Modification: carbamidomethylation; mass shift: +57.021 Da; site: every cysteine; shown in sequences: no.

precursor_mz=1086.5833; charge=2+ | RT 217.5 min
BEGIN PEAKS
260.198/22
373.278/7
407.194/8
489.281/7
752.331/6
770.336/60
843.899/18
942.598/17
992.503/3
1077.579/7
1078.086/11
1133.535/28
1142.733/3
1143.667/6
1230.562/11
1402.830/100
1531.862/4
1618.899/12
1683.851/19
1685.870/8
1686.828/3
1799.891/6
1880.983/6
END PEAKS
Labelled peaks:
y2 +LK 260.20
y3 +I 373.28
y9 942.60
y11 +TV 1142.73
y13 +PY 1402.83
y14 +E 1531.86
y15 +S 1618.90
y17 +DF 1880.98
b3 +KYD 407.19
b6 +FSE 770.34
b10 1230.56
b15 1686.83
b15^2 843.90
b16 +L 1799.89
b6-18 752.33
precursor-18^2 1077.58
precursor-17^2 1078.09
Plausible peptides:
1) KYDFSEPYTVSGIQALILK, secure, 99%
Chemical formula: C102H158N22O30; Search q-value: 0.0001; From protein: Periplasmic cystine-binding protein (fliY, Q88RA6); Residues: 114-132; Organism: Pseudomonas putida; Stretches of unproven order: K1-Y2, P7-Y8, T9-V10, S11-A15, L18-K19

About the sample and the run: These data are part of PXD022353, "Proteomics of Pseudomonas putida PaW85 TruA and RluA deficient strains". Sample species: Pseudomonas putida KT2440. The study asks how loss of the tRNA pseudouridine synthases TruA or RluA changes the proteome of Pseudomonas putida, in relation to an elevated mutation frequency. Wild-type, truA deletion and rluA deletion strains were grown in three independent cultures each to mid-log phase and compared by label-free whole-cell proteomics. Sample conditions: strain: PaW85 (KT2440 isogenic); material: whole cells; genotype: rluA deletion; medium: M9 glucose + casamino acids; time: mid-log phase. The proteins underwent trypsin digestion. Spectra were acquired on LTQ Orbitrap XL.